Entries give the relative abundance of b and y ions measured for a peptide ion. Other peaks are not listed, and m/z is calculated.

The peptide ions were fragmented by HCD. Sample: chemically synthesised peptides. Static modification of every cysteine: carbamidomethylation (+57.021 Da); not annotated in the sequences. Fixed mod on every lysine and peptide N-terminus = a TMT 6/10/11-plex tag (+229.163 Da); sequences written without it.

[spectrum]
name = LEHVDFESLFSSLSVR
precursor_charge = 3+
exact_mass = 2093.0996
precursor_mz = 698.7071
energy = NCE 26
[550.285, 1000] b7(2+)
[795.436, 1000] y7
[593.801, 930] b8(2+)
[412.229, 760] b5(2+)
[648.367, 680] y6
[995.552, 470] y9
[485.763, 350] b6(2+)
[650.343, 290] b9(2+)
[908.520, 260] y8
[609.356, 250] b3
[561.336, 230] y5
[723.877, 190] b10(2+)
[305.182, 170] b3(2+)
[354.716, 170] b4(2+)
[636.335, 170] y11(2+)
[1124.595, 170] y10
[1386.690, 150] y12
[1271.663, 120] y11
[361.219, 110] y3
[708.424, 90] b4
[767.393, 90] b11(2+)
[823.451, 90] b5
[474.303, 80] y4
[175.119, 50] y1
[1099.562, 50] b7
[970.520, 40] b6
[398.222, 30] y7(2+)
[910.967, 30] b14(2+)
[1186.594, 30] b8
[274.187, 20] y2
[810.909, 20] b12(2+)
[811.912, 20] y14(2+)
[867.451, 20] b13(2+)
[1299.678, 20] b9
[743.383, 10] y13(2+)

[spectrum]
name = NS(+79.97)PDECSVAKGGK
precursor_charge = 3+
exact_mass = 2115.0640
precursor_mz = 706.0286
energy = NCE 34
[803.437, 1000] y11(2+)
[697.397, 320] y9(2+)
[511.211, 210] b2
[459.810, 100] y5(2+)
[490.319, 100] y3
[723.291, 90] b4
[632.876, 80] y8(2+)
[344.213, 70] b1
[424.292, 60] y4(2+)
[813.884, 50] b10(2+)
[509.345, 40] y6(2+)
[552.861, 40] y7(2+)
[852.334, 30] b5
[918.614, 30] y5
[376.276, 20] y1
[433.297, 20] y2
[754.911, 20] y10(2+)
[847.577, 20] y4

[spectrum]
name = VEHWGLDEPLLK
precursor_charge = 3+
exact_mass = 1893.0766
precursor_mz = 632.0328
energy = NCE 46
[458.281, 1000] b2
[595.340, 780] b3
[376.276, 660] y1
[489.360, 560] y2
[419.724, 540] b5(2+)
[329.239, 280] b1
[699.497, 240] y4
[602.444, 190] y3
[298.174, 180] b3(2+)
[391.213, 110] b4(2+)
[533.780, 90] b7(2+)
[838.441, 50] b5
[781.419, 30] b4
[476.266, 20] b6(2+)
[828.539, 20] y5
[1066.552, 20] b7
[350.252, 10] y4(2+)
[943.566, 10] y6
[951.525, 10] b6

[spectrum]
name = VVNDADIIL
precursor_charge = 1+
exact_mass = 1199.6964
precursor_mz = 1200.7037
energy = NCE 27
[843.441, 1000] b6
[1069.609, 950] b8
[956.525, 940] b7
[657.377, 480] b4
[428.307, 230] b2
[728.414, 190] b5
[329.239, 180] b1
[542.350, 110] b3

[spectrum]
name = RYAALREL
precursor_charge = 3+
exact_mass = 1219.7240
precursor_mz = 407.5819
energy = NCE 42
[346.208, 1000] b4(2+)
[193.639, 836] b1(2+)
[417.246, 746] y3
[601.367, 636] y5
[530.330, 563] y4
[132.102, 473] y1
[672.404, 400] y6
[402.750, 382] b5(2+)
[691.409, 364] b4
[310.690, 291] b3(2+)
[835.467, 200] y7
[804.493, 164] b5
[620.372, 146] b3
[386.271, 127] b1
[275.171, 109] b2(2+)

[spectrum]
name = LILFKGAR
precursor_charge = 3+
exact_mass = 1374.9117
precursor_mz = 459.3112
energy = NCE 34
[175.119, 1000] y1
[601.407, 720] b7(2+)
[456.338, 620] b2
[537.378, 530] b5(2+)
[565.889, 520] b6(2+)
[517.340, 480] y7(2+)
[343.254, 440] b1
[569.422, 400] b3
[460.798, 210] y6(2+)
[303.178, 100] y3
[404.256, 100] y5(2+)
[330.721, 50] y4(2+)
[716.491, 50] b4
[920.588, 50] y6
[807.504, 40] y5
[660.435, 30] y4
[1033.672, 30] y7
[246.156, 20] y2

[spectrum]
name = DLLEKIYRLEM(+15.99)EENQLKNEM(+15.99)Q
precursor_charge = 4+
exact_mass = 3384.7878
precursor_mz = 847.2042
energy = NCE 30
[831.454, 1000] b16(3+)
[793.759, 106] b15(3+)
[294.112, 61] y2
[950.540, 61] b17(3+)
[147.076, 45] y1
[894.455, 45] y5
[1031.568, 45] b19(3+)
[578.018, 30] b10(3+)
[713.059, 30] b13(3+)
[751.073, 30] b14(3+)
[988.554, 30] b18(3+)
[345.197, 15] b1
[537.197, 15] y4
[670.044, 15] b12(3+)
[1007.539, 15] y6

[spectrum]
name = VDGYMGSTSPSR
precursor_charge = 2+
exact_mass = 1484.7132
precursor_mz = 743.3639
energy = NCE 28
[1042.462, 1000] y10
[444.266, 640] b2
[1157.489, 460] y11
[664.350, 330] b4
[175.119, 320] y1
[329.239, 280] b1
[852.412, 200] b6
[939.444, 180] b7
[1127.524, 180] b9
[795.391, 170] b5
[1311.609, 160] b11
[359.204, 150] y3
[501.287, 140] b3
[822.377, 130] y8
[1040.492, 120] b8
[691.337, 110] y7
[446.236, 100] y4
[985.441, 70] y9
[547.283, 50] y5
[634.315, 40] y6
[262.151, 30] y2

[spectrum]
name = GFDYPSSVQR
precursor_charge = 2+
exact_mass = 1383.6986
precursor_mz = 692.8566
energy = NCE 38
[549.287, 1000] b3
[175.119, 560] y1
[836.426, 540] y7
[712.350, 360] b4
[287.192, 200] b1
[673.363, 170] y6
[434.260, 110] b2
[983.467, 90] b7
[303.178, 80] y2
[896.435, 50] b6
[402.246, 40] y3
[489.278, 40] y4
[951.453, 40] y8
[1210.594, 40] b9
[1082.536, 30] b8
[576.310, 20] y5
[809.403, 20] b5
[1098.521, 20] y9